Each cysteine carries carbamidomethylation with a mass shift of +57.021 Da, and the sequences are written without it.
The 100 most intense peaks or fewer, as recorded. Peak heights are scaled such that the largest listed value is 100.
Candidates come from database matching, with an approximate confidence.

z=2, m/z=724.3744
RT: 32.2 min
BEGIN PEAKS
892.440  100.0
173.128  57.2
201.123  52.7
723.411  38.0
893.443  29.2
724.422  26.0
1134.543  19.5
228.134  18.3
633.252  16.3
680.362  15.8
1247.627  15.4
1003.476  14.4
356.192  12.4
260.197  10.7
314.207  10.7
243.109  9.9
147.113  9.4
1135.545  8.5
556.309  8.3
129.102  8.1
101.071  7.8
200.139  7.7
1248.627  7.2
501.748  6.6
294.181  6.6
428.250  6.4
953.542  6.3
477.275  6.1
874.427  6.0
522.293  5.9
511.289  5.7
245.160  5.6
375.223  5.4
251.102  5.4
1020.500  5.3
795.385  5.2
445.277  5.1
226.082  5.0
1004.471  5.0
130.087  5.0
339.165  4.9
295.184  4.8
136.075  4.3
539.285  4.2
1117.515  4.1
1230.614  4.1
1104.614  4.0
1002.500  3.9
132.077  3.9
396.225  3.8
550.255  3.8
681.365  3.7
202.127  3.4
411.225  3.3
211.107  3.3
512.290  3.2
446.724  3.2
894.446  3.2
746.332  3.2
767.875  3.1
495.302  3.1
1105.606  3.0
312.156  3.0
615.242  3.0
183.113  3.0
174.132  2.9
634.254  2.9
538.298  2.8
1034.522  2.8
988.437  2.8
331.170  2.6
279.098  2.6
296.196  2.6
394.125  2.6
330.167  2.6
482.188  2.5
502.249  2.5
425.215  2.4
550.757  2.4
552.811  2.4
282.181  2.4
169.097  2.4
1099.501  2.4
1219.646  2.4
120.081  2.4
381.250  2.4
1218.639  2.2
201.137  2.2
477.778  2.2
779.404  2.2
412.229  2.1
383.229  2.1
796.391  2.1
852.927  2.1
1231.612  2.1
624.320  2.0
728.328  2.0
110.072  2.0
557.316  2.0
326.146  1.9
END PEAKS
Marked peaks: 147.113 = y_1 | 260.197 = y_2 | 375.223 = y_3 | 522.293 = y_4 | 680.362 = y_6 | 795.385 = y_7 | 892.440 = y_8 | 446.724 = y_8²⁺ | 1020.500 = y_9 | 1134.543 = y_10 | 1247.627 = y_11 | 624.320 = y_11²⁺ | 201.123 = b_2 | 314.207 = b_3 | 428.250 = b_4 | 556.309 = b_5 | 129.102 = y_1-H2O | 130.087 = y_1-NH3 | 874.427 = y_8-H2O | 1003.476 = y_9-NH3 | 501.748 = y_9-H2O²⁺ | 1117.515 = y_10-NH3 | 183.113 = b_2-H2O | 296.196 = b_3-H2O | 411.225 = b_4-NH3 | 538.298 = b_5-H2O | 539.285 = b_5-NH3 | 173.128 = a_2 | 200.139 = int(LN-CO) | 228.134 = int(LN) | 243.109 = int(NQ) | 356.192 = int(LNQ) | 633.252 = int(PDGTFD) | 101.071 = Imm-Q | 120.081 = Imm-F | 174.132 = a_2 M+1 | 202.127 = b_2 M+1 | 502.249 = y_9-H2O²⁺ M+1 | 557.316 = b_5 M+1 | 634.254 = int(PDGTFD) M+1 | 681.365 = y_6 M+1 | 796.391 = y_7 M+1 | 893.443 = y_8 M+1 | 894.446 = y_8 M+2 | 1004.471 = y_9-NH3 M+1 | 1135.545 = y_10 M+1 | 1248.627 = y_11 M+1
Best hit: TVLNQPDGTFDIK
Conf.: near certain, 99%
Elemental formula: C64H102N16O22; Calculated mass: 1446.7355 Da; Mass error: -0.8 ppm; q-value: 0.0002; Stretches of unproven order: T1-V2, G8-T9

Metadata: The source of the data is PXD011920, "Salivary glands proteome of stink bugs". Recorded for this sample: material: salivary glands (mature females); extract: soluble protein, trypsin digest. Proteins were proteolysed with trypsin. The spectra were recorded on Q Exactive Plus.